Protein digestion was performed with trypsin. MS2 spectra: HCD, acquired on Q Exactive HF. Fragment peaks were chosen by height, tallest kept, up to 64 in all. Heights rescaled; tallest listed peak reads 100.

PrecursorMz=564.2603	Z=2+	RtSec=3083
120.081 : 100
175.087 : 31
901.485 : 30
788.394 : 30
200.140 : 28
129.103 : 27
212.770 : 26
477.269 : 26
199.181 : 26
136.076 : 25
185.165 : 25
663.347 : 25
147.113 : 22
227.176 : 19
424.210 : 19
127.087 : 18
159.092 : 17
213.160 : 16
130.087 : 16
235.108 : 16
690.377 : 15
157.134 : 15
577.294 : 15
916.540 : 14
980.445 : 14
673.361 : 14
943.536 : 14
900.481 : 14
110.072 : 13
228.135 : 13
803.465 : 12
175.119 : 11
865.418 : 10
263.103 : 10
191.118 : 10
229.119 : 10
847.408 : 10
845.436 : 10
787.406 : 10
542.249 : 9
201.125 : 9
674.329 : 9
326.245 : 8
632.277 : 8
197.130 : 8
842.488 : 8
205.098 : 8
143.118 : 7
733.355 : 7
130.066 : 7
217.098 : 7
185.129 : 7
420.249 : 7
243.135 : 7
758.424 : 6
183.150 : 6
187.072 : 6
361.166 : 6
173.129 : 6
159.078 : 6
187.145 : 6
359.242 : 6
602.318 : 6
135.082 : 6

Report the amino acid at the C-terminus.
Lysine, i.e. K.

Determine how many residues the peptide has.
Number of residues: 9.

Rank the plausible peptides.
FDW(ox)WGSSVK, probability 0.90

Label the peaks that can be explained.
imm. F at 120.08, y1-H2O at 129.10, y1-NH3 at 130.09, y1 at 147.11, imm. W at 159.09, a2 at 235.11, b2 at 263.10, y4 at 420.25, y7-H2O++ at 424.21, y5 at 477.27, y6 at 663.35, y7-H2O at 847.41, y7 at 865.42, y8 at 980.45

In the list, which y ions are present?
y1, y4, y5, y6, y7 and y8.

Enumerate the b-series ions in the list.
b2.

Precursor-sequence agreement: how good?
The theoretical m/z is 564.2615, which gives an error of -2.0 ppm.

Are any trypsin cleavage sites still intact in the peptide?
None present.